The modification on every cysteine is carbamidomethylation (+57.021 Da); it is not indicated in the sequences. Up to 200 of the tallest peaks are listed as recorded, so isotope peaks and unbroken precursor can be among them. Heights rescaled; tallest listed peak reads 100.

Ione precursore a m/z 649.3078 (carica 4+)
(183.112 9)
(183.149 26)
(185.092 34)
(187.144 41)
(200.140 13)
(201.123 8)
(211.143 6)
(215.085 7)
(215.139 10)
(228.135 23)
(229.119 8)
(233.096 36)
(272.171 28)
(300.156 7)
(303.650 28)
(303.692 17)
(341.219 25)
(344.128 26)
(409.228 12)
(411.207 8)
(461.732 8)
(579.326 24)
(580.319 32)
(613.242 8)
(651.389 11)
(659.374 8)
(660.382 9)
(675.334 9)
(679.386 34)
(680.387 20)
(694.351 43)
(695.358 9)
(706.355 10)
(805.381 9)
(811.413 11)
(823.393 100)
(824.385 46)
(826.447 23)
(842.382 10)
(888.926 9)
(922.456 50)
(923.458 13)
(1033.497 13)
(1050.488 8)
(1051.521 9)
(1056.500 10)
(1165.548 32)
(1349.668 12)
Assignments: 579.326 [y4+] | 694.351 [y5+] | 823.393 [y6+] | 922.456 [y7+] | 461.732 [y7++] | 1165.548 [y9+] | 1349.668 [y11+] | 675.334 [y11++] | 805.381 [y6-H2O+] | 1033.497 [y8-NH3+] | 344.128 [b3-H2O+] | 233.096 [a2+] | 187.144 [int TL-CO] | 200.140 [int LN-CO] | 201.123 [int LD-CO] | 215.139 [int TL] | 228.135 [int LN] | 229.119 [int LD] | 300.156 [int ALD] | 695.358 [y5+ M+1] | 923.458 [y7+ M+1]
ID: EMTLNDGHTFVALDQVEDEFKR
Certainty: fairly confident, 90%
Next best: -
Formula: C112H172N30O39S
Monoisotopic mass: 2593.2119 Da
Share of listed intensity explained: 52%
Cleavages seen: 6 of 21
Protein: Threonine--tRNA ligase (thrS, Q8DT12)
Protein positions: 380-401
Measured neutral mass: 2593.202 Da

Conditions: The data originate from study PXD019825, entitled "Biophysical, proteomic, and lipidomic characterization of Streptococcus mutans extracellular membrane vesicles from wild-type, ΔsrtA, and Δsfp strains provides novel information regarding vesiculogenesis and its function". Organism(s): Streptococcus mutans serotype C. Recorded for this sample: material: cytoplasmic membrane; medium: Terleckyj defined medium; genotype: wild type. Protease for the digest: trypsin. Note that the instrument was Q Exactive HF.